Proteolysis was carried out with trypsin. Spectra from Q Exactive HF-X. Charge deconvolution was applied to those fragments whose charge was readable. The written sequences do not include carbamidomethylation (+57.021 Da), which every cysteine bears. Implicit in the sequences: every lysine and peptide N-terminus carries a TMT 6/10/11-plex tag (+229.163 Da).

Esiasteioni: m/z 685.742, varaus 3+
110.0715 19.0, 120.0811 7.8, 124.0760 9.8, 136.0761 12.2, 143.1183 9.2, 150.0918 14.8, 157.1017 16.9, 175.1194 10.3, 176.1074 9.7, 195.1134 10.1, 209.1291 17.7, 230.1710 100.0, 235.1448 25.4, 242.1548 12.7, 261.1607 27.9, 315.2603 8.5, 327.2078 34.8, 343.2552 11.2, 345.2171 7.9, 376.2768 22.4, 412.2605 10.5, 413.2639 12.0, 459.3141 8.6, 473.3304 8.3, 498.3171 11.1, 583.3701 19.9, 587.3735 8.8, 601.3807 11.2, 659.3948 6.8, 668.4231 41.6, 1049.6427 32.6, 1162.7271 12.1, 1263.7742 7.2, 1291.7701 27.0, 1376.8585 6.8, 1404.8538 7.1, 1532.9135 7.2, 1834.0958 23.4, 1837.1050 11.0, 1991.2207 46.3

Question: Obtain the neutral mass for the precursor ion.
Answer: With 1.00728 as the proton mass, (m/z − 1.00728) × 3 = 2054.204 Da.

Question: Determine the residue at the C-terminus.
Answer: K, lysine.

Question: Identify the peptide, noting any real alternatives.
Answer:
#1 LAYKDLEIQM(ox)K, probability 0.99

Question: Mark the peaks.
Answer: {"imm. Y": 136.0761, "whole tag": 230.1710, "a1": 315.2603, "b1": 343.2552, "y1": 376.2768, "y2-CH4SO": 459.3141, "y3-CH4SO": 587.3735, "b5": 1049.6427, "b6": 1162.7271, "a7": 1263.7742, "b7": 1291.7701, "a8": 1376.8585, "b8": 1404.8538, "b9": 1532.9135}